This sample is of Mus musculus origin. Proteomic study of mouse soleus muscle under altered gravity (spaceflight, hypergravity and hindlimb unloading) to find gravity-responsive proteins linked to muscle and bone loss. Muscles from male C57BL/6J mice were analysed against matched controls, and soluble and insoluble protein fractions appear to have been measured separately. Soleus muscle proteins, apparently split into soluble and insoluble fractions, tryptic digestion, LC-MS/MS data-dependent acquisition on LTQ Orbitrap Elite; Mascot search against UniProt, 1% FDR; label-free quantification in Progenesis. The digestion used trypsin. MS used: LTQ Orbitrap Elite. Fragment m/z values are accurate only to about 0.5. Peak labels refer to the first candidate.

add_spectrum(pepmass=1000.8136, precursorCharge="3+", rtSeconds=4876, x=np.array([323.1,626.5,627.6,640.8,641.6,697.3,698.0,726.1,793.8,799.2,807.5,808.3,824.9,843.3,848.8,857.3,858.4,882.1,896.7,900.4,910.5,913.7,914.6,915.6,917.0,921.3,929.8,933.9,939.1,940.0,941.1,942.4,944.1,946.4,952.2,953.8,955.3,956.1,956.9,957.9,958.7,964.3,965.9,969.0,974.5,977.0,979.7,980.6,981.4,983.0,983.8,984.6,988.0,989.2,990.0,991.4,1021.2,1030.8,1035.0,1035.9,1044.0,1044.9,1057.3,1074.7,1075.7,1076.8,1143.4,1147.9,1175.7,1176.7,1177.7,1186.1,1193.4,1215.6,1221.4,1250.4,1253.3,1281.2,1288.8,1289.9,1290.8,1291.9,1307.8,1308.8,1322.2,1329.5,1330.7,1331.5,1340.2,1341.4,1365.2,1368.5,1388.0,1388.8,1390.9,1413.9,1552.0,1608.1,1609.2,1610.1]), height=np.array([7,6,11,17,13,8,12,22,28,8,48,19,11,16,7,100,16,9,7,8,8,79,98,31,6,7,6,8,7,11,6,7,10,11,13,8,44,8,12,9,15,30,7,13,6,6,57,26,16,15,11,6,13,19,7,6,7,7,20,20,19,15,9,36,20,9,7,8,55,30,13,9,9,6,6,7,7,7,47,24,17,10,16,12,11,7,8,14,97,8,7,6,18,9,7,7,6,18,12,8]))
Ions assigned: 914.6 is y9, 1074.7 is y10, 1175.7 is y11, 1288.8 is y12, 1388.0 is y13, 929.8 is y17^2, 900.4 is b7, 640.8 is b10^2, 726.1 is b12^2, 807.5 is b13^2, 857.3 is b14^2, 913.7 is b15^2, 964.3 is b16^2, 1044.0 is b17^2, 1193.4 is b20^2, 1413.9 is b25^2, 896.7 is y9-18, 1330.7 is y23-18^2, 955.3 is b16-18^2, 915.6 is y9 13C, 1075.7 is y10 13C, 1176.7 is y11 13C, 1289.9 is y12 13C, 1388.8 is y13 13C
Best candidate: AGH[+57.0215]PFM[+15.9949]WNEHLGYVLTC[+57.0215]PSNLGTGLR
Conf.: unlikely, 35%
Not ruled out: [+57.0215]-AGHPFM[+15.9949]WNEHLGYVLTC[+57.0215]PSNLGTGLR, unlikely, 20%; AGHPFM[+15.9949]WNE[+57.0215]HLGYVLTC[+57.0215]PSNLGTGLR, unlikely, 10%
Positional isomers that this scan does not fully resolve.